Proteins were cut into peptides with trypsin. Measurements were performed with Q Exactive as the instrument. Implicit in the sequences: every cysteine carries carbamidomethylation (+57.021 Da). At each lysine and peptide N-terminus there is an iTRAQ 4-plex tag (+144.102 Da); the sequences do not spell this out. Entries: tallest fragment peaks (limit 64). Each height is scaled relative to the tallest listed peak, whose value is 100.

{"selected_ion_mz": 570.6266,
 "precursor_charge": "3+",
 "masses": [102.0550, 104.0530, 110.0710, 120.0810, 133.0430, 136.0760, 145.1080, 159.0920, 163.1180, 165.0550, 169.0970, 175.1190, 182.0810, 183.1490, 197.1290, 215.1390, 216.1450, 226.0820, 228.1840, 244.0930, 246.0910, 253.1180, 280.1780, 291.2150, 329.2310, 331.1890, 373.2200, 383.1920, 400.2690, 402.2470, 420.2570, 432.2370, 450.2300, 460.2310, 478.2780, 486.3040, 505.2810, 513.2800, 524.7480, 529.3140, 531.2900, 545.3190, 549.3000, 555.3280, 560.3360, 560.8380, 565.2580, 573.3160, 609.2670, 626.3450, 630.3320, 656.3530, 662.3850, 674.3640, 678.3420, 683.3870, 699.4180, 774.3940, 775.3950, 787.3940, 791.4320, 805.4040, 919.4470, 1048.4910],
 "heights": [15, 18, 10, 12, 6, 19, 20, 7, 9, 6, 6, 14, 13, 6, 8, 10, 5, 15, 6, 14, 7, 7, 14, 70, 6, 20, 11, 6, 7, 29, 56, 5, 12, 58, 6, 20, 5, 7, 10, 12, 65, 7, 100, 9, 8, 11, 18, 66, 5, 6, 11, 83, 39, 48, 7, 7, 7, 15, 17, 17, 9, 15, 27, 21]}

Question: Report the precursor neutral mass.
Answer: 1708.858 Da; that is (m/z − 1.00728) times 3.

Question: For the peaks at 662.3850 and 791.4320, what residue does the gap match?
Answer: A gap of 129.0470 fits glutamate (E), residue mass 129.0426.

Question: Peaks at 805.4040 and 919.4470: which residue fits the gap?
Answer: The interval measures 114.0430 and matches asparagine (N), residue mass 114.0429.

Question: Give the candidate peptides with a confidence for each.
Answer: WEITMNEIEEK (confidence 99%)

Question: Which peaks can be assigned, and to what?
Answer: imm(E) at 102.0550, imm(M) at 104.0530, whole tag at 145.1080, imm(W) at 159.0920, IT-H2O internal at 197.1290, IT internal at 215.1390, NE-H2O internal at 226.0820, NE internal at 244.0930, MN internal at 246.0910, y1 at 291.2150, b1 at 331.1890, y2-H2O at 402.2470, y2 at 420.2570, a2 at 432.2370, b2 at 460.2310, y3-H2O at 531.2900, a3 at 545.3190, y3 at 549.3000, b3 at 573.3160, b4-H2O at 656.3530, y4 at 662.3850, b4 at 674.3640, y5-NH3 at 774.3940, b5-H2O at 787.3940, y5 at 791.4320, b5 at 805.4040, b6 at 919.4470, b7 at 1048.4910

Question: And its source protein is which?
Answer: LY6/PLAUR domain containing 9 (Lypd9, Q8C5Z9), residues 25 to 35.

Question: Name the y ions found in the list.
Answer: y1, y2, y3, y4 and y5.